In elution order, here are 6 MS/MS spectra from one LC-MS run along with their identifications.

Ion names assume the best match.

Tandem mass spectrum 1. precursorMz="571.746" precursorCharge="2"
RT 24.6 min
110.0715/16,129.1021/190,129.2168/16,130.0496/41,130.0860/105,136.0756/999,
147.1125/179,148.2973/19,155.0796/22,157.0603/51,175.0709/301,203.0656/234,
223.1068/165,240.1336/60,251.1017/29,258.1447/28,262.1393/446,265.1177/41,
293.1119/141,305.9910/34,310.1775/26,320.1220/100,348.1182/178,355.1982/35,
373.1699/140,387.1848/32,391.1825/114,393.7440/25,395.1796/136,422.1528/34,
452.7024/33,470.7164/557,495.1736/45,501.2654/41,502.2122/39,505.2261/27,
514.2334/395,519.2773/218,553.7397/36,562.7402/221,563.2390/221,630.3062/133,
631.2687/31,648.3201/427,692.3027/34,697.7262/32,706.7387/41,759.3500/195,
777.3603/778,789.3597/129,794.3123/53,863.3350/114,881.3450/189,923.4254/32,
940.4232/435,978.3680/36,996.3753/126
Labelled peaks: y1 +K 147.1125, y2 +D 262.1393, y3 +E 391.1825, y4 +K 519.2773, y5 +E 648.3201, y6 +E 777.3603, y7 +Y 940.4232, y7++ 470.7164, y8++ +S 514.2334, b2 +DS 203.0656, b4 +YE 495.1736, b7 +EKE 881.3450, b8 +D 996.3753, y1-H2O 129.1021, y1-NH3 130.0860, y3-H2O 373.1699, y4-H2O 501.2654, y5-H2O 630.3062, y6-H2O 759.3500, y8-H2O++ 505.2261, b3-H2O 348.1182, b7-H2O 863.3350, b8-H2O 978.3680, a2 175.0709, precursor-H2O++ 562.7402, precursor-NH3++ 563.2390, int(SY-CO) 223.1068, int(EK-H2O) 240.1336, int(SY) 251.1017, int(EK) 258.1447, int(YE-CO) 265.1177, int(YE) 293.1119, int(EEK) 387.1848, int(YEE) 422.1528, int(EKED) 502.2122, imm Y 136.0756
Call: DSYEEKEDK, 0.99
Calculated mass: 1141.4775 Da; Stretches of unproven order: none

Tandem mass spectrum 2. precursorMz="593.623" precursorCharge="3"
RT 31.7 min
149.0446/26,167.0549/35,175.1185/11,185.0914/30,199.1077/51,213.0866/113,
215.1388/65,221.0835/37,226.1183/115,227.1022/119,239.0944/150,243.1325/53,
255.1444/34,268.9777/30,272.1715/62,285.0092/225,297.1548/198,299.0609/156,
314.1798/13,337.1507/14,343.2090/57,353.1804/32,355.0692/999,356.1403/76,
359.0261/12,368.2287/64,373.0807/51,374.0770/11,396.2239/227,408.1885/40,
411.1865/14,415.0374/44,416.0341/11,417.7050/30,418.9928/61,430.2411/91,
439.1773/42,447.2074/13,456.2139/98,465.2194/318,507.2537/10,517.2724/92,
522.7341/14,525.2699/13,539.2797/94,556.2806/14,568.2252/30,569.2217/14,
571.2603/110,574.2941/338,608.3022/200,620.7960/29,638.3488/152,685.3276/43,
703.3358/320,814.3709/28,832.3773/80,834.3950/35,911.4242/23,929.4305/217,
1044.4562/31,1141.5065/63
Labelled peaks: y1 +R 175.1185, y2 +P 272.1715, y3 +A 343.2090, y4 +S 430.2411, y5 +S 517.2724, y6 +G 574.2941, y7 +E 703.3358, y8 +E 832.3773, y9 +P 929.4305, y9++ 465.2194, y10 +D 1044.4562, y10++ 522.7341, y11 +P 1141.5065, y11++ 571.2603, y12++ +V 620.7960, b2 +LE 243.1325, b5 +PQA 539.2797, b6 +V 638.3488, y2-NH3 255.1444, y6-H2O 556.2806, y7-H2O 685.3276, y8-H2O 814.3709, y9-H2O 911.4242, y9-H2O++ 456.2139, a2 215.1388, int(PD-CO) 185.0914, int(EP-CO) 199.1077, int(PD) 213.0866, int(PQ) 226.1183, int(EP) 227.1022, int(PQA) 297.1548, int(PQAV) 396.2239, int(PDPEE) 568.2252, int(PQAVPD) 608.3022
Call: LEPQAVPDPEEGSSAPR, 0.99
Calculated mass: 1777.8483 Da; Stretches of unproven order: L1-E2, P3-A5

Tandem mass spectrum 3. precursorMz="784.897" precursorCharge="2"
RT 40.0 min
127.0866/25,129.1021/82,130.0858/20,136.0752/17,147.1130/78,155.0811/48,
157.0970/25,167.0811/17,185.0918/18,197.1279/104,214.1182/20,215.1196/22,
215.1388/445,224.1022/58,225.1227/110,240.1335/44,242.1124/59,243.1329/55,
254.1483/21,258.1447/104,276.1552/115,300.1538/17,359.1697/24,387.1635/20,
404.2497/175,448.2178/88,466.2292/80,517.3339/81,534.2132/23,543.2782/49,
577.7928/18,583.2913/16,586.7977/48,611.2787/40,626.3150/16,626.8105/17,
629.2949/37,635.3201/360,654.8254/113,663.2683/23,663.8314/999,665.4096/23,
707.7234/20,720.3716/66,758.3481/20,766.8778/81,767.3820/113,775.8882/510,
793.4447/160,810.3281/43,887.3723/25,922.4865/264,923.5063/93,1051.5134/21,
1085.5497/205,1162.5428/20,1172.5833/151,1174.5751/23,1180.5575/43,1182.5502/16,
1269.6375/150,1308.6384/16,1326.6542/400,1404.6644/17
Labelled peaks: y1 +K 147.1130, y2 +E 276.1552, y3 +K 404.2497, y4 +L 517.3339, y6 +EF 793.4447, y7 +E 922.4865, y8 +Y 1085.5497, y8++ 543.2782, y9 +S 1172.5833, y9++ 586.7977, y10 +P 1269.6375, y10++ 635.3201, y11 +G 1326.6542, y11++ 663.8314, y12++ +I 720.3716, b2 +EI 243.1329, b3 +G 300.1538, y1-H2O 129.1021, y1-NH3 130.0858, y2-H2O 258.1447, y9-H2O++ 577.7928, y10-H2O++ 626.3150, y10-NH3++ 626.8105, y11-H2O 1308.6384, y11-H2O++ 654.8254, b2-H2O 225.1227, b5-H2O 466.2292, b6-H2O 629.2949, b8-H2O 887.3723, b12-H2O 1404.6644, a2 215.1388, precursor-H2O++ 775.8882, int(GP-CO) 127.0866, int(GP) 155.0811, int(PS-CO) 157.0970, int(PS-H2O) 167.0811, int(PS) 185.0918, int(GPS-H2O) 224.1022, int(GPS) 242.1124, imm Y 136.0752
Call: EIGPSYEEFLKEK, 0.99
Calculated mass: 1567.7770 Da; Stretches of unproven order: E8-F9

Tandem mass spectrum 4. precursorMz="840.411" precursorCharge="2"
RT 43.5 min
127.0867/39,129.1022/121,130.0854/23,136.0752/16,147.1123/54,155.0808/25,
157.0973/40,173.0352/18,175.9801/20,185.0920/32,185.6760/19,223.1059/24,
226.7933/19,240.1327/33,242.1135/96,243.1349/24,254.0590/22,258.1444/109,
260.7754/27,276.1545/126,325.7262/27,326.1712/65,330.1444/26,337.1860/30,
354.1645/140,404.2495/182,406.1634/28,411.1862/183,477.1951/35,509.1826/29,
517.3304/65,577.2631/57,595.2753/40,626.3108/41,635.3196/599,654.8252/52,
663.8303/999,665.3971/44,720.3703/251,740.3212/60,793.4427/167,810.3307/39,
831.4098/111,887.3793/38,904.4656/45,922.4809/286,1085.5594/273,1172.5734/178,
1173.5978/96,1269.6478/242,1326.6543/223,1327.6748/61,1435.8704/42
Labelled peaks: y1 +K 147.1123, y2 +E 276.1545, y3 +K 404.2495, y4 +L 517.3304, y6 +EF 793.4427, y7 +E 922.4809, y9 +SY 1172.5734, y10++ +P 635.3196, y11 +G 1326.6543, y11++ 663.8303, y12++ +I 720.3703, b3 +[-17.0265]-QEI 354.1645, b4 +G 411.1862, b6 +PS 595.2753, b8 +YE 887.3793, y1-H2O 129.1022, y1-NH3 130.0854, y2-H2O 258.1444, y10-H2O++ 626.3108, y11-H2O++ 654.8252, b6-H2O 577.2631, b7-H2O 740.3212, a3 326.1712, precursor-H2O++ 831.4098, int(GP-CO) 127.0867, int(GP) 155.0808, int(PS-CO) 157.0973, int(PS) 185.0920, int(GPS) 242.1135, int(EI) 243.1349, int(PSYE) 477.1951, int(SYEE) 509.1826, imm Y 136.0752
Call: [-17.0265]-QEIGPSYEEFLKEK, 0.99
Calculated mass: 1678.8090 Da; Stretches of unproven order: Q1-E2, E9-F10

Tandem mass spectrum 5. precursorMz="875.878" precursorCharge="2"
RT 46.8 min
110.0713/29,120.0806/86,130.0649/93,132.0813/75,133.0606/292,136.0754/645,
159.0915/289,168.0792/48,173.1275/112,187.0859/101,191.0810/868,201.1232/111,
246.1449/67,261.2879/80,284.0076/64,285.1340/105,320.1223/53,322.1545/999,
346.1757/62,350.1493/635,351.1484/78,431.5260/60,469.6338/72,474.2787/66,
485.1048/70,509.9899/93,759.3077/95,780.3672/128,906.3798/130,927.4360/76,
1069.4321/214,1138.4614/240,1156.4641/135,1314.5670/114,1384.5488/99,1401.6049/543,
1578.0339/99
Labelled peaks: y1 +N 133.0606, y2 +I 246.1449, y6 780.3672, y7 +F 927.4360, y11 1314.5670, y12 +S 1401.6049, b2 +YW 350.1493, a2 322.1545, int(SI-CO) 173.1275, int(SI) 201.1232, int(FH) 285.1340, imm H 110.0713, imm F 120.0806, imm Y 136.0754, imm W 159.0915
Call: YWSGNSEFHFYSIN, 0.90
Calculated mass: 1749.7423 Da; Stretches of unproven order: Y1-W2, G4-E7, H9-S12

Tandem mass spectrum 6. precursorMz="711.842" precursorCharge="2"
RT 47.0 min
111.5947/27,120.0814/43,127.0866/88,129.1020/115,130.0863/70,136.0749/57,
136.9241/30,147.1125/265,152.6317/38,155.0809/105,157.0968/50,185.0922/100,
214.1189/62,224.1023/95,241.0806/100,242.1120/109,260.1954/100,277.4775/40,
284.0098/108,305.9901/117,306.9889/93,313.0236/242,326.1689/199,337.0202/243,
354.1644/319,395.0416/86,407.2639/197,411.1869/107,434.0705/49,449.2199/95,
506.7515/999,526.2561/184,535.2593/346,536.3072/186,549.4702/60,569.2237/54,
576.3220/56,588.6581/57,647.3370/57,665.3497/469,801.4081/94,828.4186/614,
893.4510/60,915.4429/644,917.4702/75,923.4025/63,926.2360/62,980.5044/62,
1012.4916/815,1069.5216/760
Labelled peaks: y1 +K 147.1125, y2 +L 260.1954, y3 +F 407.2639, y4 +E 536.3072, y5 +E 665.3497, y6 +Y 828.4186, y7 +S 915.4429, y8 +P 1012.4916, y8++ 506.7515, y9 +G 1069.5216, y9++ 535.2593, b2 +[-17.0265]-QE 241.0806, b3 +I 354.1644, b4 +G 411.1869, y1-H2O 129.1020, y1-NH3 130.0863, y5-H2O 647.3370, y7-H2O++ 449.2199, y9-H2O++ 526.2561, a3 326.1689, int(GP-CO) 127.0866, int(GP) 155.0809, int(PS-CO) 157.0968, int(PS) 185.0922, int(GPS-H2O) 224.1023, int(GPS) 242.1120, int(YEEF) 569.2237, imm F 120.0814, imm Y 136.0749
Call: [-17.0265]-QEIGPSYEEFLK, 0.99
Calculated mass: 1421.6715 Da; Stretches of unproven order: Q1-E2

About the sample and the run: Origin (species): Homo sapiens. Tandem mass spectra were obtained by HCD.